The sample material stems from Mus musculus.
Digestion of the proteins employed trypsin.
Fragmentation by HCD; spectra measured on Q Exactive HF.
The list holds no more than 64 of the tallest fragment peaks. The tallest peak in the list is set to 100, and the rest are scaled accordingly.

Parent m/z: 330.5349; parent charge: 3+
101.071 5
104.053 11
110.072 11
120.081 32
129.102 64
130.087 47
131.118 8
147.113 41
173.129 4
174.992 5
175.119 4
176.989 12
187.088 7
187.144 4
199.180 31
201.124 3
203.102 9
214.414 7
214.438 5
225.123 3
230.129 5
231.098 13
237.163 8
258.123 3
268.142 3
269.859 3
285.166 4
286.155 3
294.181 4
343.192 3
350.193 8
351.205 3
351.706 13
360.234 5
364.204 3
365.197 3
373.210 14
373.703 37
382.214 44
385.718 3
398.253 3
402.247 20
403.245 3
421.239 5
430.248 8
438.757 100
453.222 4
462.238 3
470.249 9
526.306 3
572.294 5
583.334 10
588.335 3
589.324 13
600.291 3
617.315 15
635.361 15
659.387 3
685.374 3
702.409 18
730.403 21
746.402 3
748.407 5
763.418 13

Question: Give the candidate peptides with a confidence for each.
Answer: ILQRQGFK
ID confidence: 99%

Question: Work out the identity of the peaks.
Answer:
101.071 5 Imm-Q
104.053 11 ?
110.072 11 ?
120.081 32 Imm-F
129.102 64 y(1)-18
130.087 47 y(1)-17
131.118 8 ?
147.113 41 y(1)
173.129 4 ?
174.992 5 ?
175.119 4 ?
176.989 12 ?
187.088 7 ?
187.144 4 ?
199.180 31 a(2)
201.124 3 ?
203.102 9 ?
214.414 7 ?
214.438 5 ?
225.123 3 ?
230.129 5 ?
231.098 13 ?
237.163 8 ?
258.123 3 ?
268.142 3 ?
269.859 3 ?
285.166 4 internal-QR
286.155 3 ?
294.181 4 y(2)
343.192 3 ?
350.193 8 ?
351.205 3 y(3)
351.706 13 ?
360.234 5 ?
364.204 3 ?
365.197 3 ?
373.210 14 ?
373.703 37 y(6)-17(2+)
382.214 44 y(6)(2+)
385.718 3 ?
398.253 3 internal-LQR
402.247 20 ?
403.245 3 ?
421.239 5 ?
430.248 8 y(7)-17(2+)
438.757 100 y(7)(2+)
453.222 4 ?
462.238 3 y(4)-17
470.249 9 internal-QRQG
526.306 3 internal-LQRQ
572.294 5 ?
583.334 10 ?
588.335 3 ?
589.324 13 ?
600.291 3 ?
617.315 15 ?
635.361 15 y(5)
659.387 3 ?
685.374 3 ?
702.409 18 ?
730.403 21 ?
746.402 3 y(6)-17
748.407 5 ?
763.418 13 y(6)

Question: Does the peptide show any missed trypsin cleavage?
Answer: Yes, 1: after R4.

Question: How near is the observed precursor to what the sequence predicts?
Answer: The m/z should be 330.5345 in theory, so the error is +1.1 ppm.

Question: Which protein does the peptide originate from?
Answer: Dihydrolipoyl dehydrogenase, mitochondrial (Dld, O08749), residues 264 to 271.